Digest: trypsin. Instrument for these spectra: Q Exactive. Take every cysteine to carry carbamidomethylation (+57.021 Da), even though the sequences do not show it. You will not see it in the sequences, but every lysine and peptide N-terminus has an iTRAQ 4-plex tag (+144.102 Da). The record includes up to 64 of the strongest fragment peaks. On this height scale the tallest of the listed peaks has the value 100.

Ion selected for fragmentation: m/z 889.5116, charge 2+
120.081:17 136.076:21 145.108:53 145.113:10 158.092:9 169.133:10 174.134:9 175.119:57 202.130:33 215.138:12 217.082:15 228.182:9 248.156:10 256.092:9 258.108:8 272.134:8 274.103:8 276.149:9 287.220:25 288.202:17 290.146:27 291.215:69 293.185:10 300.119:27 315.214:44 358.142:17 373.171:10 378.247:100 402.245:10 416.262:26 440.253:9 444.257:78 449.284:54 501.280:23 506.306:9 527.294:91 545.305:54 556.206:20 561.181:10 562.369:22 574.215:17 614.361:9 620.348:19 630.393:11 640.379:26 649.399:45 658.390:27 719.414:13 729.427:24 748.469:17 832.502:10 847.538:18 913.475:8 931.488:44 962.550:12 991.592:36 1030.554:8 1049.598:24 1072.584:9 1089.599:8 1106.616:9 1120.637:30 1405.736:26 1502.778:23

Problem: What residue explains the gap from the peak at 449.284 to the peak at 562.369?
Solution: The step is 113.085; leucine or isoleucine (L/I) has residue mass 113.084 and matches it.

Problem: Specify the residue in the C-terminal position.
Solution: That is lysine (K).

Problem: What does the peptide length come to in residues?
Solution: Peptide length = 15 residues.

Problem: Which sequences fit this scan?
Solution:
- GLETIASDVVSLASK, probability 99%

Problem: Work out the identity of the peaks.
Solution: 145.108: whole tag | 174.134: a1 | 202.130: b1 | 215.138: int(TI) | 256.092: int(ASD-H2O) | 274.103: int(ASD) | 287.220: a2 | 291.215: y1 | 315.214: b2 | 373.171: int(ASDV) | 378.247: y2 | 416.262: a3 | 444.257: b3 | 449.284: y3 | 527.294: b4-H2O | 545.305: b4 | 562.369: y4 | 630.393: a5 | 640.379: b5-H2O | 649.399: y5 | 658.390: b5 | 729.427: b6 | 748.469: y6 | 847.538: y7 | 913.475: b8-H2O | 931.488: b8 | 1030.554: b9 | 1049.598: y9 | 1120.637: y10

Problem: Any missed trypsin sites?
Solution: No, none.

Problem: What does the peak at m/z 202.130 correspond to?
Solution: m/z 202.130: b1, the first residue (G), charge 1+.

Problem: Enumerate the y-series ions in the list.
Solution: y1, y2, y3, y4, y5, y6, y7, y9 and y10.